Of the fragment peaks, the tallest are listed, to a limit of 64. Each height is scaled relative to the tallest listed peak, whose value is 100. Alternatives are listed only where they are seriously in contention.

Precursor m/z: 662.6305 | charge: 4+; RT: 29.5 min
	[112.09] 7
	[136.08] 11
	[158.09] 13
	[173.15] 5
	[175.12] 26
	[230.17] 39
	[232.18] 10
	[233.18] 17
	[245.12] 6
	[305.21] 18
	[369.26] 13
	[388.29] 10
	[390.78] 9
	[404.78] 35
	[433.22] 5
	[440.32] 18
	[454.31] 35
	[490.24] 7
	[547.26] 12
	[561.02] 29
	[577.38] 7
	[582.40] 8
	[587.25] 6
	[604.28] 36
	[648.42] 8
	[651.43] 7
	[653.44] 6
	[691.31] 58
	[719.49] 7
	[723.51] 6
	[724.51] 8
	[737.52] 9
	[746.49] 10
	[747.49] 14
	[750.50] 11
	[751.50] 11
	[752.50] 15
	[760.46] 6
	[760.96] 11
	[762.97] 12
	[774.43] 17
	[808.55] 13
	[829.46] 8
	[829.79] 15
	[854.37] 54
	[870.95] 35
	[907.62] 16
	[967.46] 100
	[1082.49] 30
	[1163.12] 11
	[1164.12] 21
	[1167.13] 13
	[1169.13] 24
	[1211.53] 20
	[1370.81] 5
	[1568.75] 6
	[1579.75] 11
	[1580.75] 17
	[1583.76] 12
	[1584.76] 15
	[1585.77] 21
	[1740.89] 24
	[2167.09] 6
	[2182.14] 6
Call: [TMTpro]-K[TMTpro]AVPK[TMTpro]EDIYSGGGGGGSR (secure)
Mods: a TMTpro tag on the N-terminus, a TMTpro tag on K1 and a TMTpro tag on K5; Elemental formula: C97[13C]21H194N26[15N]6O35; Calculated mass: 2646.4911 Da; Precursor mass error: +0.7 ppm; Backbone bonds with an ion: 13 of 17; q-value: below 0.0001; Source protein: Heterogeneous nuclear ribonucleoprotein A0 (HNRNPA0, Q13151); Residues: 172-189; Protein's organism: Homo sapiens; Order not shown by the fragments: P4-K5, G14-S17
Assignments: 112.09 = immonium R-NH3, 136.08 = immonium Y, 158.09 = y1-NH3+, 175.12 = y1+, 245.12 = y2-NH3+, 305.21 = intact tag, 369.26 = b1++, 404.78 = b2++, 433.22 = y5+, 454.31 = b3++, 490.24 = y6+, 547.26 = y7+, 561.02 = b7+++, 587.25 = y8-NH3+, 604.28 = y8+, 691.31 = y9+, 737.52 = b1+, 774.43 = internal-PK[TMTpro]ED, 808.55 = b2+, 854.37 = y10+, 870.95 = y15++, 907.62 = b3+, 967.46 = y11+, 1082.49 = y12+, 1211.53 = y13+, 1740.89 = y15+

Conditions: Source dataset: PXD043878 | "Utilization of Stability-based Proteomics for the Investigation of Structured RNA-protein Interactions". Species sampled: Homo sapiens. The peptides result from digestion with trypsin. For these measurements the instrument was Orbitrap Exploris 480 and fragmentation was done by HCD.